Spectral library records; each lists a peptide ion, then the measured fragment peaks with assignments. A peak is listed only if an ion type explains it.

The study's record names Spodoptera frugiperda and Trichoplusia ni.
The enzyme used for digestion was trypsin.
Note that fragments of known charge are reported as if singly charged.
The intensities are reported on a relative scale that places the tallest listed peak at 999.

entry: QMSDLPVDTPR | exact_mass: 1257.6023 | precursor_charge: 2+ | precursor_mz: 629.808
 Peak m/z abundance     label
-----------------------------
  175.119        78        y1
  232.112        76        a2
  242.096        50    b2-H2O
  243.080        67    b2-NH3
  260.107        47        b2
  373.220       153        y3
  444.153        92    b4-H2O
  445.140       126    b4-NH3
  488.248        50        y4
  557.244        43    b5-H2O
  587.314        58        y5
  684.368       999        y6
  797.451       234        y7
  912.477        82        y8
  999.511       456        y9
 1130.554        59       y10
END
Confidence in the match: very strong

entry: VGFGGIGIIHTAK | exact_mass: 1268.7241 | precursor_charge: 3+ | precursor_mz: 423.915
 Peak m/z abundance     label
-----------------------------
  120.081       999    imm. F
  129.102       705        a2
  147.113       233        y1
  157.097        88        b2
  177.102       441 GF-CO internal
  205.097       159 GF internal
  262.119       253 GFG internal
  319.199       187        y3
  421.255        72 GIIH internal
  456.263       267        y4
  569.343       166        y5
  682.427        83        y6
  721.446        63    y7-H2O
  739.446       958        y7
  966.580       286       y10
END
Confidence in the match: very strong

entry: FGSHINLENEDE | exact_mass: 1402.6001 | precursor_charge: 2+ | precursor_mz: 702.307
 Peak m/z abundance     label
-----------------------------
  120.081       127    imm. F
  130.050       103    y1-H2O
  148.061       484        y1
  216.099       108 EN-CO internal
  244.093       372 EN internal
  245.078       380    y2-H2O
  263.088       631        y2
  359.121       123 NED internal
  401.196       101        a4
  429.192       276        b4
  514.279       134        a5
  542.271       432        b5
  639.292       140    b6-NH3
  656.312       657        b6
  752.379       113    b7-NH3
  769.407       725        b7
  881.416       100    b8-NH3
  898.442       999        b8
 1012.488       359        b9
 1124.513        94   b10-NH3
 1141.536       346       b10
END
Confidence in the match: very strong